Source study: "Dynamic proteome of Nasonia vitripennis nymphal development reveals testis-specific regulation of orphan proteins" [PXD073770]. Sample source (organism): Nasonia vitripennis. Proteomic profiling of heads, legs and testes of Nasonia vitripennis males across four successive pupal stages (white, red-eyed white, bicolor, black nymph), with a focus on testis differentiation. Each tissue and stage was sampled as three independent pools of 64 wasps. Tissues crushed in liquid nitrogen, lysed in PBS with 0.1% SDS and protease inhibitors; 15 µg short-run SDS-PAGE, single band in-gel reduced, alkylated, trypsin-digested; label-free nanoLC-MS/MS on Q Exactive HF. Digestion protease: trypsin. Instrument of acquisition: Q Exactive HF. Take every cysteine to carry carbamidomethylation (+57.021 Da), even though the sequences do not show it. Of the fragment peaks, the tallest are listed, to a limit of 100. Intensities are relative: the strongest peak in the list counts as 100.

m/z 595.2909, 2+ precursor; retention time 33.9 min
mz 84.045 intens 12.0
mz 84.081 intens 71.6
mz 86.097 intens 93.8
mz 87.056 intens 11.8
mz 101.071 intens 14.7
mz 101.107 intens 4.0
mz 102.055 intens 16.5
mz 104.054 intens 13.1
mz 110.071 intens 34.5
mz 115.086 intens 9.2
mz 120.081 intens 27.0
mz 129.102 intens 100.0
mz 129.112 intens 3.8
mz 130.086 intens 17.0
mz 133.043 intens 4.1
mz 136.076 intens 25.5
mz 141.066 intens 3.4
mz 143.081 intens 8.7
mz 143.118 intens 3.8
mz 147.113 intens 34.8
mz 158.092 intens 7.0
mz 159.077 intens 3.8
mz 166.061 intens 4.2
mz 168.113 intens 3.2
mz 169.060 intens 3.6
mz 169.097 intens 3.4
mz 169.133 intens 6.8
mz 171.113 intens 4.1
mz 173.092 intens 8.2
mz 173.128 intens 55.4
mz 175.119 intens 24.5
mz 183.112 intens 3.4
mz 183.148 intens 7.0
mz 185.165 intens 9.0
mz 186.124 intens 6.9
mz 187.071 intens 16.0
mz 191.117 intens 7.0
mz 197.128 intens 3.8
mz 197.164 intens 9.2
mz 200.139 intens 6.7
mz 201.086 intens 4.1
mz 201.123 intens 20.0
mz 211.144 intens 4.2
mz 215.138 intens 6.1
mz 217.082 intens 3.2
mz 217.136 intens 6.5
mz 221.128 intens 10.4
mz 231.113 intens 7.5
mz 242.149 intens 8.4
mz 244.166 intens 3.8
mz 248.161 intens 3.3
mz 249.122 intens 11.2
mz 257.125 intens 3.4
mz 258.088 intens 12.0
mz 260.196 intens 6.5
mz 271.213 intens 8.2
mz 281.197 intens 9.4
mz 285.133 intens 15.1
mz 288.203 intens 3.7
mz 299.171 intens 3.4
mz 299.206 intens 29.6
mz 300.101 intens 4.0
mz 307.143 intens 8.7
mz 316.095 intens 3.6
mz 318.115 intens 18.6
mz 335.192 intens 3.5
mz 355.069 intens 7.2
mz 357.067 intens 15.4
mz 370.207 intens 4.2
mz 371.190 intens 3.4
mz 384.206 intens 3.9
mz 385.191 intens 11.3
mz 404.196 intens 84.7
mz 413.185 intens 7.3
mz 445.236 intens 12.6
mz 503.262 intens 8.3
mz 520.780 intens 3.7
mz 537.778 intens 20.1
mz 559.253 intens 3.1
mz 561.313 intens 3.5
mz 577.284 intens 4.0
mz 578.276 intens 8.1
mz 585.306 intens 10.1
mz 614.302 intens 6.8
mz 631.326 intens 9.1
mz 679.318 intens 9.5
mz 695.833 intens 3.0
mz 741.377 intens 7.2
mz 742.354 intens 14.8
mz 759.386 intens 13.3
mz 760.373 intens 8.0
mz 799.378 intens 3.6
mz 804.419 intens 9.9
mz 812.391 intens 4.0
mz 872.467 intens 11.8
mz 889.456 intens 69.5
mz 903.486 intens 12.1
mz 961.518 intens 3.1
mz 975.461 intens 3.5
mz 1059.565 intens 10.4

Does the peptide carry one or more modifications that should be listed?
No modifications to list.

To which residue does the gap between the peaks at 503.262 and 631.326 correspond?
The gap is 128.064, which matches glutamine (Q), residue mass 128.059.

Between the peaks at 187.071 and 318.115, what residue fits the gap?
The two peaks differ by 131.044; this matches methionine (M), residue mass 131.040.

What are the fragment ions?
y1	147.11
y2	307.14
y3	404.20
y4	503.26
y5	631.33
y6	759.39
y7	872.47
b2	187.07
b3	318.12
b5	559.25
y1-H2O	129.10
y1-NH3	130.09
y5-NH3	614.30
y6-NH3	742.35
b2-H2O	169.06
b3-H2O	300.10
b4-H2O	413.19
a1	102.06
a2	159.08
int IQQ	370.21
imm(E-H2O)	84.05
imm(K-NH3)	84.08
imm(L/I)	86.10
imm(Q)	101.07
imm(K)	101.11
imm(M)	104.05
imm(C(cam))	133.04

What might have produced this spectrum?
EGMIQQVPCK
Confidence: 99%
Likely interfering peptide: KGIPISCISGR [z=2] - y1 175.12, b2 186.12, b3 299.21, y6 679.32, y8 889.46, y10 1059.57